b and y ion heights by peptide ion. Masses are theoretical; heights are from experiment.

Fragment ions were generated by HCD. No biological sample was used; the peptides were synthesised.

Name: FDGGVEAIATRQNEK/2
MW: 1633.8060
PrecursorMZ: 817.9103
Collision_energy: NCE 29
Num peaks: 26
147.113 139 y(1)
263.103 55 b(2)
276.155 28 y(2)
320.124 28 b(3)
377.146 166 b(4)
390.198 28 y(3)
476.214 111 b(5)
580.307 139 y(10)^2
605.257 55 b(6)
629.841 28 y(11)^2
658.352 111 y(12)^2
674.358 139 y(5)
676.294 139 b(7)
686.863 999 y(13)^2
744.376 166 y(14)^2
744.857 55 b(14)^2
775.406 194 y(6)
789.378 83 b(8)
846.443 694 y(7)
959.527 389 y(8)
1030.564 472 y(9)
1117.564 28 b(11)
1159.607 638 y(10)
1359.665 28 b(13)
1372.718 28 y(13)
1488.708 83 b(14)

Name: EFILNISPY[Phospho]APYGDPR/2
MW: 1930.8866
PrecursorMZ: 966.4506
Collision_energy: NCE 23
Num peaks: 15
272.172 470 y(2)
277.118 120 b(2)
390.202 200 b(3)
503.286 70 b(4)
558.232 30 y(9)^2
601.748 30 y(10)^2
617.329 270 b(5)
704.336 170 y(6)
730.413 320 b(6)
817.445 120 b(7)
1115.456 769 y(9)
1202.488 999 y(10)
1315.572 140 y(11)
1429.615 160 y(12)
1542.699 30 y(13)

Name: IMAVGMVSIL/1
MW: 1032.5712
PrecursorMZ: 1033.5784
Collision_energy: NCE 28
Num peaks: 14
245.132 140 b(2)
245.186 40 y(2)
316.169 430 b(3)
332.218 40 y(3)
415.237 220 b(4)
431.286 40 y(4)
472.259 440 b(5)
562.327 50 y(5)
603.299 999 b(6)
619.348 30 y(6)
702.368 430 b(7)
718.417 60 y(7)
789.400 240 b(8)
902.484 100 b(9)

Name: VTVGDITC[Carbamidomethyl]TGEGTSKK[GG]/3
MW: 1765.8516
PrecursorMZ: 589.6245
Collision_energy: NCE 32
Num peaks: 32
131.081 30 y(1)^2
201.123 719 b(2)
261.156 290 y(1)
289.169 40 y(4)^2
317.680 40 y(5)^2
357.213 200 b(4)
382.201 10 y(6)^2
389.251 220 y(2)
410.712 30 y(7)^2
461.235 20 y(8)^2
472.240 150 b(5)
476.283 350 y(3)
541.251 50 y(9)^2
577.330 280 y(4)
585.324 120 b(6)
591.775 150 y(10)^2
634.352 999 y(5)
648.317 30 y(11)^2
686.372 50 b(7)
705.830 90 y(12)^2
734.341 160 y(13)^2
763.394 350 y(6)
783.875 150 y(14)^2
820.416 789 y(7)
834.399 40 y(15)^2
846.403 40 b(8)
921.464 509 y(8)
1004.472 30 b(10)
1081.494 310 y(9)
1182.542 360 y(10)
1295.626 20 y(11)
1467.674 50 y(13)

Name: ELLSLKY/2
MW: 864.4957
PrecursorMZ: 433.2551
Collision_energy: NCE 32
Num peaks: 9
182.081 230 y(1)
243.134 190 b(2)
310.176 999 y(2)
312.192 50 y(5)^2
423.260 210 y(3)
443.250 20 b(4)
510.292 789 y(4)
623.376 340 y(5)
736.460 20 y(6)

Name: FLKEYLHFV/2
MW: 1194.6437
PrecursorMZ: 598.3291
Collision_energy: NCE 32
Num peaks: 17
118.086 20 y(1)
261.160 290 b(2)
265.155 589 y(2)
389.255 40 b(3)
402.214 739 y(3)
466.255 609 b(7)^2
468.253 589 y(7)^2
518.297 210 b(4)
524.795 200 y(8)^2
539.790 130 b(8)^2
678.361 260 y(5)
681.361 100 b(5)
794.445 430 b(6)
807.404 609 y(6)
931.504 470 b(7)
935.499 999 y(7)
1048.583 140 y(8)

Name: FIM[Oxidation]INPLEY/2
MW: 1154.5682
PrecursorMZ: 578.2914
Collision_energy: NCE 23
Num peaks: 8
182.081 999 y(1)
311.124 320 y(2)
408.195 240 b(3)
521.261 310 y(4)
635.322 819 b(5)
732.375 440 b(6)
845.459 579 b(7)
974.502 609 b(8)

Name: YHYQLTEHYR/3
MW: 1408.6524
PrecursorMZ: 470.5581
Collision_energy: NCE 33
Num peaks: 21
175.119 190 y(1)
238.124 320 y(3)^2
296.629 30 b(4)^2
301.130 999 b(2)
302.646 40 y(4)^2
338.182 320 y(2)
353.169 120 y(5)^2
403.695 30 b(6)^2
409.711 80 y(6)^2
464.193 180 b(3)
473.741 50 y(7)^2
475.241 569 y(3)
555.272 250 y(8)^2
592.251 220 b(4)
604.284 400 y(4)
623.802 110 y(9)^2
705.331 509 y(5)
806.383 20 b(6)
818.416 390 y(6)
946.474 90 y(7)
1109.537 20 y(8)

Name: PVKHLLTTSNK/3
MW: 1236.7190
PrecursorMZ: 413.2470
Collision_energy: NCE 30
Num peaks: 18
147.113 380 y(1)
197.128 190 b(2)
261.156 260 y(2)
288.187 460 b(5)^2
325.223 140 b(3)
344.729 180 b(6)^2
348.188 360 y(3)
449.235 460 y(4)
457.259 300 y(8)^2
462.282 160 b(4)
521.306 190 y(9)^2
546.314 220 b(10)^2
550.283 999 y(5)
570.840 100 y(10)^2
575.366 340 b(5)
663.367 539 y(6)
776.451 210 y(7)
913.510 180 y(8)

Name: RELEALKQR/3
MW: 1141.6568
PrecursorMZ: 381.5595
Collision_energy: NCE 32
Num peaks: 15
175.119 300 y(1)
216.140 60 y(3)^2
264.642 20 b(4)^2
272.682 90 y(4)^2
286.151 390 b(2)
303.178 509 y(2)
308.200 70 y(5)^2
399.235 490 b(3)
431.272 999 y(3)
528.278 889 b(4)
544.357 390 y(4)
599.315 649 b(5)
615.394 210 y(5)
712.399 90 b(6)
744.436 50 y(6)

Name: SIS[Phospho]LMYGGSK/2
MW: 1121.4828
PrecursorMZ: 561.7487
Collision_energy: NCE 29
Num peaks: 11
147.113 140 y(1)
201.123 440 b(2)
234.145 60 y(2)
291.166 80 y(3)
348.188 360 y(4)
368.122 130 b(3)
481.206 20 b(4)
511.251 729 y(5)
642.292 999 y(6)
755.376 330 y(7)
922.374 929 y(8)

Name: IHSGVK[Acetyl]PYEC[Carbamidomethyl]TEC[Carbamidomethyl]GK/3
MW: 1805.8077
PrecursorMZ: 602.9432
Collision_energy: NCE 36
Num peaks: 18
147.113 90 y(1)
204.134 150 y(2)
251.150 759 b(2)
332.692 280 b(6)^2
338.182 190 b(3)
364.165 699 y(3)
377.647 30 y(6)^2
395.204 140 b(4)
493.208 200 y(4)
494.272 649 b(5)
572.226 130 y(9)^2
594.255 350 y(5)
664.378 999 b(6)
754.286 649 y(6)
883.328 569 y(7)
924.494 80 b(8)
1046.392 280 y(8)
1143.445 460 y(9)

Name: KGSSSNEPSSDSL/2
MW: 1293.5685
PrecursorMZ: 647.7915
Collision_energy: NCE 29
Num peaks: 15
132.102 160 y(1)
219.134 470 y(2)
334.161 60 y(3)
394.183 50 b(8)^2
437.699 50 b(9)^2
447.220 30 b(5)
538.728 80 b(11)^2
582.244 170 b(12)^2
605.278 509 y(6)
690.305 999 b(7)
787.358 80 b(8)
874.390 310 b(9)
961.422 230 b(10)
1076.449 529 b(11)
1163.481 180 b(12)

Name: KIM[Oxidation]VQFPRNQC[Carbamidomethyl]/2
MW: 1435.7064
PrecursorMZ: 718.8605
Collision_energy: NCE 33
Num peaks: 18
179.048 195 y(1)
242.186 161 b(2)
307.107 23 y(2)
389.222 138 b(3)
421.150 34 y(3)
488.290 80 b(4)
508.789 23 b(8)^2
565.811 11 b(9)^2
577.251 92 y(4)
616.349 69 b(5)
629.840 69 b(10)^2
674.304 999 y(5)
763.417 80 b(6)
821.372 689 y(6)
949.431 700 y(7)
1048.499 597 y(8)
1195.535 333 y(9)
1308.619 103 y(10)